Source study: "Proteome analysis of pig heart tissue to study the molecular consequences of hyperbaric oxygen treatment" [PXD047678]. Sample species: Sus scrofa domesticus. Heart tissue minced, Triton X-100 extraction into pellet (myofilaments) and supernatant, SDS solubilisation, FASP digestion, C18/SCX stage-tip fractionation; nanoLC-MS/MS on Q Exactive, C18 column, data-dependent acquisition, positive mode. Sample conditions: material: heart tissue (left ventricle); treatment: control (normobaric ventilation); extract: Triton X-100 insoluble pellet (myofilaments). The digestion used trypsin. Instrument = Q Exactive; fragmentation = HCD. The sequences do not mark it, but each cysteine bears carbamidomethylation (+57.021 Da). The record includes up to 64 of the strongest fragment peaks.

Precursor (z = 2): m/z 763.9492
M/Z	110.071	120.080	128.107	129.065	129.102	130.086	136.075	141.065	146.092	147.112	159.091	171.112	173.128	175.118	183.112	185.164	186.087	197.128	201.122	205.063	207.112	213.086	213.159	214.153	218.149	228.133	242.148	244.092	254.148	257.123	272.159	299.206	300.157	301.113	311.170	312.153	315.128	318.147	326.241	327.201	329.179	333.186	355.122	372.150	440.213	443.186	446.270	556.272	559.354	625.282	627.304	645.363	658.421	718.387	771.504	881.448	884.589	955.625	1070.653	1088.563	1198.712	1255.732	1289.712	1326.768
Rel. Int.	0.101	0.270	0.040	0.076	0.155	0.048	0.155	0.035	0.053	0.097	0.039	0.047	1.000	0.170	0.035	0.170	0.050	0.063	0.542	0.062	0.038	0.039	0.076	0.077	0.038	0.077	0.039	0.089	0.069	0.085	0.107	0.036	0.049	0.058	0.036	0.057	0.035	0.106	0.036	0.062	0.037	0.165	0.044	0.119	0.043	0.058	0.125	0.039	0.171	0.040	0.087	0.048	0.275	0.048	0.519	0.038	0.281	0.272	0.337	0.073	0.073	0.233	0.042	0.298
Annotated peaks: [(129.065, "int AG"), (171.112, "int VA"), (173.128, "a2"), (175.118, "y1"), (183.112, "b2-H2O"), (185.164, "int IV-CO"), (186.087, "int GQ"), (201.122, "b2"), (213.159, "int IV"), (228.133, "int VAG"), (244.092, "int QD"), (254.148, "b3-H2O"), (257.123, "int AGQ"), (272.159, "b3"), (301.113, "int GQD"), (311.170, "b4-H2O"), (315.128, "int QDA"), (326.241, "int IIV"), (329.179, "b4"), (333.186, "y3"), (372.150, "int AGQD"), (440.213, "b5-NH3"), (446.270, "y4"), (559.354, "y5"), (658.421, "y6"), (771.504, "y7"), (884.589, "y8"), (955.625, "y9"), (1070.653, "y10"), (1198.712, "y11"), (1255.732, "y12"), (1326.768, "y13")]
Ranked matches: {"TVAGQDAIIVLLGTR": "near certain"}
PTMs: none
Elemental formula: C67H119N19O21
Precursor mass error: +0.7 ppm
Backbone bonds with an ion: 12 of 14
Organism: Sus scrofa
Order not shown by the fragments: T1-V2, G13-T14